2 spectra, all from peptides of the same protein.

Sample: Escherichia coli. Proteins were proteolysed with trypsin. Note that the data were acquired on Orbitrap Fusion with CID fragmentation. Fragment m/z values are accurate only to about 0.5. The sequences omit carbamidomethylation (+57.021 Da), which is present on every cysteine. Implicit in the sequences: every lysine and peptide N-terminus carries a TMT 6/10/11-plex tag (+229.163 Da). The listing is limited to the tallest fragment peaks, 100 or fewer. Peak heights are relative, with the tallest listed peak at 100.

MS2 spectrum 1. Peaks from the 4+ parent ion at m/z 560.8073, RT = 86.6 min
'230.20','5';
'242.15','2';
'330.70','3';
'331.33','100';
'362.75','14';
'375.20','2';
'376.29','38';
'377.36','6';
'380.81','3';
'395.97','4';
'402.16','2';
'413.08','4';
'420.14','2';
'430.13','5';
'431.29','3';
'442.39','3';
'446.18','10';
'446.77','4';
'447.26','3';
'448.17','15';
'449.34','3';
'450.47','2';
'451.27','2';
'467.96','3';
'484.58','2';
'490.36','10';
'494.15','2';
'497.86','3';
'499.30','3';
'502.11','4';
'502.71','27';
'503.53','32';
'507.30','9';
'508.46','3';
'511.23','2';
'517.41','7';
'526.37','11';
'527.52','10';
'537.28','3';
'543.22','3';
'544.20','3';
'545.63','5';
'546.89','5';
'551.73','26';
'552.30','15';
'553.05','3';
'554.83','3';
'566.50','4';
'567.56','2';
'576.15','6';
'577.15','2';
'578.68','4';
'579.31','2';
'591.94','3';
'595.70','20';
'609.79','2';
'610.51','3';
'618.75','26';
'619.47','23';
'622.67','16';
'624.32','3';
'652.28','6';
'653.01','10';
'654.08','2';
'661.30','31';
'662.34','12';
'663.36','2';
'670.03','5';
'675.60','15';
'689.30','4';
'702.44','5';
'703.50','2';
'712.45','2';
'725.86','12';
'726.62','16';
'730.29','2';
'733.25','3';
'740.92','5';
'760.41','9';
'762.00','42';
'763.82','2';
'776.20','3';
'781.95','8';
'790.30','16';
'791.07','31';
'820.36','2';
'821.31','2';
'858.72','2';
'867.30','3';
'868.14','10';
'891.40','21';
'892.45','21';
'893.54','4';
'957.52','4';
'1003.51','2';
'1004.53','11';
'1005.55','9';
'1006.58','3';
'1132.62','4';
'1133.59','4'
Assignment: VINGFMIQGGGFEPGMK (secure)
Peak labels: 331.33 -> y4^2+ | 376.29 -> y1 | 377.36 -> y1 13C | 442.39 -> b2 | 446.18 -> b6^2+ | 502.71 -> b7^2+ | 507.30 -> y2 | 508.46 -> y2 13C | 526.37 -> y8^2+ | 554.83 -> y9^2+ | 595.70 -> b9^2+ | 618.75 -> y10^2+ | 661.30 -> y4 | 662.34 -> y4 13C | 675.60 -> y11^2+ | 725.86 -> b12^2+ | 740.92 -> y12^2+ | 760.41 -> b5 | 790.30 -> y5 or b13^2+ | 891.40 -> b6 | 1004.53 -> b7 | 1005.55 -> b7 13C | 1132.62 -> b8

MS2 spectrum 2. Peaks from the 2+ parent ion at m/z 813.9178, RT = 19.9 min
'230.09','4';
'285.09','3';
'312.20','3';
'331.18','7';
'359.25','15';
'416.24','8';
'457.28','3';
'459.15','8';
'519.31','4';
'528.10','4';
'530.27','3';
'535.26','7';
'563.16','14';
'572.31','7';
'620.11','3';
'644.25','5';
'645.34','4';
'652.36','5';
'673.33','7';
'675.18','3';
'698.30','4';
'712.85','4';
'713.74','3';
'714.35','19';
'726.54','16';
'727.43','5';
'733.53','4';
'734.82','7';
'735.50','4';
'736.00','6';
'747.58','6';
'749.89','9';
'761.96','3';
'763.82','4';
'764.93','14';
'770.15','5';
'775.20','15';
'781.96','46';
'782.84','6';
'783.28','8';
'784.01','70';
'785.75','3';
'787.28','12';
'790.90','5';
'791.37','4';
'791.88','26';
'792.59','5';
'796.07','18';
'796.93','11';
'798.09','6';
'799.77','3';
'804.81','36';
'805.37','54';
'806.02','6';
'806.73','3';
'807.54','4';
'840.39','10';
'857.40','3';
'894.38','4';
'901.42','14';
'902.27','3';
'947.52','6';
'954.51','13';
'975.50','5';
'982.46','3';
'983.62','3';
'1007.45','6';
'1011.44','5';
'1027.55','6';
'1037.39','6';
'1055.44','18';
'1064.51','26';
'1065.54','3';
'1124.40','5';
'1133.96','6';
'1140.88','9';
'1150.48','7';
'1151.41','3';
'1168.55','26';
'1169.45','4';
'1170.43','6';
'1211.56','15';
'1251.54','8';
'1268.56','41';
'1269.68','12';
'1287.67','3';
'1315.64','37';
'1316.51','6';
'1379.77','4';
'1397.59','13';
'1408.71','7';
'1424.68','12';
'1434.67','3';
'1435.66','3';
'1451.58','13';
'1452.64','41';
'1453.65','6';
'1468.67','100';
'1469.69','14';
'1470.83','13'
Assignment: EGFYNNTIFHR (secure)
Peak labels: 312.20 -> y2 | 331.18 -> a1 | 359.25 -> b1 | 416.24 -> b2 | 459.15 -> y3 | 535.26 -> a3 | 563.16 -> b3 | 572.31 -> y4 | 673.33 -> y5 | 698.30 -> a4 | 787.28 -> y6 | 805.37 -> precursor-H2O^2+ | 840.39 -> b5 | 901.42 -> y7 | 902.27 -> y7 13C | 954.51 -> b6 | 1037.39 -> b7-H2O | 1055.44 -> b7 | 1064.51 -> y8 | 1065.54 -> y8 13C | 1150.48 -> b8-H2O | 1151.41 -> b8-H2O 13C | 1168.55 -> b8 | 1169.45 -> b8 13C | 1211.56 -> y9 | 1251.54 -> y10-NH3 | 1268.56 -> y10 | 1269.68 -> y10 13C | 1287.67 -> a9 | 1315.64 -> b9 | 1316.51 -> b9 13C | 1424.68 -> a10 | 1434.67 -> b10-H2O | 1452.64 -> b10 | 1453.65 -> b10 13C

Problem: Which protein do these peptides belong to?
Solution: Peptidyl-prolyl cis-trans isomerase B (ppiB, P23869).

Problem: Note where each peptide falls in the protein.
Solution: EGFYNNTIFHR (33-43), VINGFMIQGGGFEPGMK (44-60).

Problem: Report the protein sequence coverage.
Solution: 28 out of 164 residues (17%).